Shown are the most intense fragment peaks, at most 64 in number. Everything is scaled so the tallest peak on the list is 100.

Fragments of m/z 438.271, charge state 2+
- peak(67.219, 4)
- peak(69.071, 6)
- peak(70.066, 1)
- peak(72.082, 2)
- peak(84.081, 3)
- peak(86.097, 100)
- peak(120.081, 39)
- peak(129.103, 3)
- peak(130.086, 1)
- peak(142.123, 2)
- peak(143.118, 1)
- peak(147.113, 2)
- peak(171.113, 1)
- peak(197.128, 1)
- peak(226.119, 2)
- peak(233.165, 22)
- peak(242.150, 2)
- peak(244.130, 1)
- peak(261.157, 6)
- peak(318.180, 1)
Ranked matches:
#1 IFGIALNK (confidence 90%)
PTMs: none; Elemental formula: C42H70N10O10; Calculated mass: 874.5276 Da; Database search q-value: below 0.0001; Source protein: L-serine dehydratase (sdaAA, A0A0B6AWW2); Location: 286-293; Taxon: Priestia megaterium; Neutral mass: 874.527 Da; Order not shown by the fragments: I1-F2, I4-N7
Assignments:
147.113 → y1
261.157 → b2
318.180 → b3
129.103 → y1-H2O
130.086 → y1-NH3
244.130 → y2-NH3
233.165 → a2
143.118 → int GI-CO
171.113 → int GI
242.150 → int GIA
84.081 → imm(K-NH3)
86.097 → imm(L/I)
120.081 → imm(F)

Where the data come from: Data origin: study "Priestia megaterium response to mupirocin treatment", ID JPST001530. The biological source of the sample is Priestia megaterium NBRC 15308 = ATCC 14581. Recorded for this sample: strain: NBRC 15308 (ATCC 14581). Enzyme: trypsin. Spectra were acquired on Q Exactive.